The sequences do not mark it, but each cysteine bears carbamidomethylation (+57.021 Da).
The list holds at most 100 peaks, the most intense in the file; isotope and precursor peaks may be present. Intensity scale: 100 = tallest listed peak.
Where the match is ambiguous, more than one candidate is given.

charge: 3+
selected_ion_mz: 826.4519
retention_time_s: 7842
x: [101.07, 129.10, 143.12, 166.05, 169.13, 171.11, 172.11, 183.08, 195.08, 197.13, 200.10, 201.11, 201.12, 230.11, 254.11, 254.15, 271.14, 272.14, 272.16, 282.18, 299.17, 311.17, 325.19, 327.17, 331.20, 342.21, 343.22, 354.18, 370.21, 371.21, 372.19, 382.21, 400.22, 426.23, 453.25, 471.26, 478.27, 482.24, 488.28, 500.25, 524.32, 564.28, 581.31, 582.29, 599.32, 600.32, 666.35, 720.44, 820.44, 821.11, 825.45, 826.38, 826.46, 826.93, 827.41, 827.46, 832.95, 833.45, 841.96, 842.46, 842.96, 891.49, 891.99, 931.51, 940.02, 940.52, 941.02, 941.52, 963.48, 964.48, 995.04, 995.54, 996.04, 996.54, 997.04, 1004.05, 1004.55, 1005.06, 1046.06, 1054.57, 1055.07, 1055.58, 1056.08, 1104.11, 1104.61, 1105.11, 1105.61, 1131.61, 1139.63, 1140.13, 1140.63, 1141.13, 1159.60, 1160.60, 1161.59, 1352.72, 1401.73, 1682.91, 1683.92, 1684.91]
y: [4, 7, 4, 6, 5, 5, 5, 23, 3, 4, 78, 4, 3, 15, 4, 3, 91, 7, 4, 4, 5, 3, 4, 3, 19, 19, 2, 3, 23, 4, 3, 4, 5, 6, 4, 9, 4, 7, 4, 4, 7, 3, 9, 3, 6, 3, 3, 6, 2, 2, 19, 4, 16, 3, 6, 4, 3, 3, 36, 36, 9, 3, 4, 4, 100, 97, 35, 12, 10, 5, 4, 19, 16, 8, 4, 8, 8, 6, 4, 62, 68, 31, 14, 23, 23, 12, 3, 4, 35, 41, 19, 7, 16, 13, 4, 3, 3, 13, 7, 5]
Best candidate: AQAVTQPVPLANKPVPAQ(+0.98)STFPSK [0.99]
Modifications: deamidation on Q18
Molecular formula: C112H181N29O34
Mass error: +0.5 ppm
Share of listed intensity explained: 93%
Bond coverage: 13 of 23
Protein's organism: Homo sapiens
Peak annotations:
940.02,y18++
940.52,y18++ isotope
271.14,b3+
200.10,b2+
1055.07,y20++ isotope
1054.57,y20++
1140.13,y22++ isotope
841.96,y16++
842.46,y16++ isotope
941.02,y18++ 2nd isotope
1139.63,y22++
1055.58,y20++ 2nd isotope
1104.61,y21++ isotope
370.21,b4+
183.08,b2-NH3+
1104.11,y21++
1140.63,y22++ 2nd isotope
342.21,a4+
995.54,y19-NH3++
331.20,y3+
826.46,p+++
996.04,y19-NH3++ isotope
1159.60,y11+
230.11,int. TQ
1056.08,y20++ 3rd isotope
1682.91,y16+
1160.60,y11+ isotope
1105.11,y21++ 2nd isotope
941.52,y18++ 3rd isotope
963.48,y9+
842.96,y16++ 2nd isotope
471.26,b5+
581.31,b6-H2O+
1004.05,y19++
996.54,y19-NH3++ 2nd isotope
1004.55,y19++ isotope
482.24,y9++
272.14,b3+ isotope
1683.92,y16+ isotope
1141.13,y22++ 3rd isotope
524.32,int. PLANK
129.10,y1-H2O+
599.32,b6+
426.23,int. VTQP
1005.06,y19++ 2nd isotope
299.17,int. QAV
171.11,int. AV
400.22,int. QAVT
172.11,a2+
964.48,y9+ isotope
169.13,int. PV-CO
478.27,y4+
453.25,b5-H2O+
891.99,y17++ isotope
272.16,int. AVT
1046.06,y20-NH3++
325.19,int. QPV
101.07,imm Q
282.18,int. PLA
254.11,b3-NH3+
201.11,b2+ isotope
997.04,y19-NH3++ 3rd isotope
371.21,b4+ isotope
931.51,y18-NH3++
143.12,int. AV-CO
197.13,int. PV
995.04,y19-H2O++
891.49,y17++
582.29,b6-NH3+
1401.73,y13+
254.15,int. AVT-H2O
327.17,int. TQP
666.35,y6+
833.45,y16-NH3++
600.32,b6+ isotope
201.12,int. VT
832.95,y16-H2O++
1105.61,y21++ 3rd isotope
820.44,p-H2O+++
343.22,a4+ isotope

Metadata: The sample under study is from Homo sapiens. Conditions of this sample: material: cells; strain: 143B.TK- and its rho0 derivative (mixed); method: SILAC labelling, Q Exactive; silac mix: rho0 cells versus parental 143B.TK- cells. The protein sample was treated with trypsin for digestion. Peptide fragmentation: HCD.